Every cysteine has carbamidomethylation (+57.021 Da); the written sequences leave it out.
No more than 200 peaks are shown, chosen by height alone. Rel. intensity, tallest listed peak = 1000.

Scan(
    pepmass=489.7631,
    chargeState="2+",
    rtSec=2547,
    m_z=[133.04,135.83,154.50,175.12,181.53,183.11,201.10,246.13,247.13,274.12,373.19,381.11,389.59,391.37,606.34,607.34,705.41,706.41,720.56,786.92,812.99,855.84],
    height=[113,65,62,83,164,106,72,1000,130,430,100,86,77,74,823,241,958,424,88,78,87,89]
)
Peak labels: y1 175.12, y6 606.34, y7 705.41, b2 274.12, b3 373.19, a1 133.04, a2 246.13, a2 iso1 247.13, y6 iso1 607.34, y7 iso1 706.41
Best hit: CLVGFVGAR (90%)
Calculated monoisotopic mass: 977.5117 Da
Error: -0.0 ppm
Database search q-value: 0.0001
Protein match: Protein delta homolog 2 (DLK2, Q6UY11)
Residues: 162-170

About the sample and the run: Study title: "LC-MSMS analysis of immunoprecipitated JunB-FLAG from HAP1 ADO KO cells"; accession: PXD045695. This one is from Homo sapiens. Protein cleavage by trypsin. Acquisition: HCD on Orbitrap Eclipse.